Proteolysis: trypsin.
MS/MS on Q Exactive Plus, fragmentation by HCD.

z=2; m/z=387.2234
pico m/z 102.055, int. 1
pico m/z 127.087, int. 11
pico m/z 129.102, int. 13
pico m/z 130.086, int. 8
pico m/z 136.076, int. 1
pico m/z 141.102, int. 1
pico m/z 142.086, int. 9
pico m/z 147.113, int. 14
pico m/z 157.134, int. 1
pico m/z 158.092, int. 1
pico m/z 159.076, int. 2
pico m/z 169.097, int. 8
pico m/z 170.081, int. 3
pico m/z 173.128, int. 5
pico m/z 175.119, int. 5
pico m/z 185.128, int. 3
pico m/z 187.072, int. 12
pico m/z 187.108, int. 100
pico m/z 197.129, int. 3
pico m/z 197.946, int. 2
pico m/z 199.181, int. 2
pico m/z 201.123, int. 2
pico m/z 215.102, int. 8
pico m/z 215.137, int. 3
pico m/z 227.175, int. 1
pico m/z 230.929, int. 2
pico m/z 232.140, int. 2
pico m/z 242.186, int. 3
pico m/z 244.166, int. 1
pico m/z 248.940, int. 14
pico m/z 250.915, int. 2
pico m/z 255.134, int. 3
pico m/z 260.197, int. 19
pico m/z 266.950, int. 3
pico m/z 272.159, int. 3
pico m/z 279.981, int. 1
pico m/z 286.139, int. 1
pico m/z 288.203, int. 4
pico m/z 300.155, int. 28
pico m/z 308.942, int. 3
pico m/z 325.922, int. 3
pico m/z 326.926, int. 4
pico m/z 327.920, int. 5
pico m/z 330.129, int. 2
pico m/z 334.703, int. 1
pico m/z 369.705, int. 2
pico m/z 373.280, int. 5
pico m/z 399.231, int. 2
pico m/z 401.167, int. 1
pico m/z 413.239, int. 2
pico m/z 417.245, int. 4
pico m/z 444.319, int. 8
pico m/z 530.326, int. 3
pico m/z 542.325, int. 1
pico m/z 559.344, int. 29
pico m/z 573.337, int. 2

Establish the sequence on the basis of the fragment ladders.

The precursor, m/z 387.2234 with charge state 2+, has neutral mass 772.432 Da.

From the C-terminus, the y series, with water plus one proton (19.018) as its origin:
y1 147.113: +128.095 = K
y2 260.197: +113.084 = L/I
y3 373.280: +113.083 = L/I
y4 444.319: +71.039 = A
y5 559.344: +115.025 = D
Beyond the last y ion, up to the whole peptide (MH+): 214.10 = tentatively D + V, order unknown

b series | from N-terminus | start H+ (1.007):
b2 215.102: +214.095 = tentatively D + V, order unknown
b3 330.129: +115.027 = D
b4 401.167: +71.038 = A
Delta (MH+ - H2O - last b): 354.26 = residues not identified by this step

Sequence with mass gaps: [214.095]DALLK. Any L could be I.

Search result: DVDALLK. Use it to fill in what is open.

DV accounts for the 214.095 gap (calc. 214.095).
Calculated mass 772.433 Da; observed 772.432 Da.

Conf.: confident
Labelled peaks: 129.10 = y1-H2O, 130.09 = y1-NH3, 147.11 = y1, 157.13 = internal-AL-CO, 159.08 = internal-DA-CO, 185.13 = internal-AL, 187.07 = internal-DA, 187.11 = a2, 199.18 = internal-LL-CO, 215.10 = b2, 227.18 = internal-LL, 242.19 = y2-H2O, 260.20 = y2, 286.14 = internal-VDA, 300.16 = internal-DAL, 330.13 = b3, 373.28 = y3, 401.17 = b4, 413.24 = internal-DALL, 444.32 = y4, 559.34 = y5